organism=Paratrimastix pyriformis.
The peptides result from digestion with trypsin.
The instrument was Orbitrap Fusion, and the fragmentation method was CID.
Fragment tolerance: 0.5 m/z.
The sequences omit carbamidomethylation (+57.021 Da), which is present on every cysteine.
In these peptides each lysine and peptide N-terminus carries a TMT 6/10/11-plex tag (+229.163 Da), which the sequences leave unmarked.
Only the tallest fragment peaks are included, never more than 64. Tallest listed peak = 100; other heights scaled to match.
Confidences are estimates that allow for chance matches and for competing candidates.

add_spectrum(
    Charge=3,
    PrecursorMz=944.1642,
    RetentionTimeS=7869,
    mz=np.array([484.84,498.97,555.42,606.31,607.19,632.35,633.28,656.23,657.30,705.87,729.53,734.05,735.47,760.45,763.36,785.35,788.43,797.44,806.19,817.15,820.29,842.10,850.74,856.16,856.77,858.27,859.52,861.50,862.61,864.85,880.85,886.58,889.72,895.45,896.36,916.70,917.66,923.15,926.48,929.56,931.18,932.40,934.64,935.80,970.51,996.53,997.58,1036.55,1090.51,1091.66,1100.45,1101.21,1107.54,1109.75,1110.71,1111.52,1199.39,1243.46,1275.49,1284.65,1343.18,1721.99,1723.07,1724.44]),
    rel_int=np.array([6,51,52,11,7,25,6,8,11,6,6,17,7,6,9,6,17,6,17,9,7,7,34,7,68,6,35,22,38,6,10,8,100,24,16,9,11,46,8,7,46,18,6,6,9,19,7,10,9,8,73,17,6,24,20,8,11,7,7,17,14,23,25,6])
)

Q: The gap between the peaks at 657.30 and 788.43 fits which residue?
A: Subtraction gives 131.13, which matches the residue mass of methionine (M) (131.04).

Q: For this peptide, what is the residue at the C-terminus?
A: Glutamine (Q)

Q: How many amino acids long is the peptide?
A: Length: 24 residues.

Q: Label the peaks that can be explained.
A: y_6 = 632.35 | y_7 +Q = 760.45 | y_9 +PL = 970.51 | y_10 +H = 1107.54 | y_16 = 1721.99 | y_16²⁺ = 861.50 | b_4 = 657.30 | b_5 +M = 788.43 | b_6 +A = 859.52 | b_7 +H = 996.53 | b_7²⁺ = 498.97 | b_8 +L = 1109.75 | b_8²⁺ = 555.42 | b_11²⁺ +PGF = 705.87 | b_13²⁺ +AE = 806.19 | b_14²⁺ +I = 862.61 | b_15²⁺ +H = 931.18 | b_17²⁺ +PL = 1036.55 | b_18²⁺ +Q = 1100.45 | b_18³⁺ = 734.05 | b_20²⁺ +PT = 1199.39 | b_23²⁺ +STV = 1343.18 | y_10-NH3 = 1090.51 | b_22-NH3²⁺ or b_22-H2O²⁺ = 1284.65 | y_6+i = 633.28 | b_7+i = 997.58 | b_8+i = 1110.71 | y_16+i = 1723.07

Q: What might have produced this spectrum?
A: INEAMAHLPGFAEIHPLQPTSTVQ
Chance of being right: 99%

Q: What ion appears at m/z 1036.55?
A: The peak at m/z 1036.55 is assigned to b_17²⁺, which represents the first 17 residues (INEAMAHLPGFAEIHPL), charge 2+.

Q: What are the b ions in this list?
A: b4, b5, b6, b7, b8, b11, b13, b14, b15, b17, b18, b20 and b23.

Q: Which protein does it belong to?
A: glycine dehydrogenase (aminomethyl-transferring) (B0F466), residues 103 to 126; the same sequence is also encoded elsewhere (other genes: 1).

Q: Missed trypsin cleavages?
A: Zero.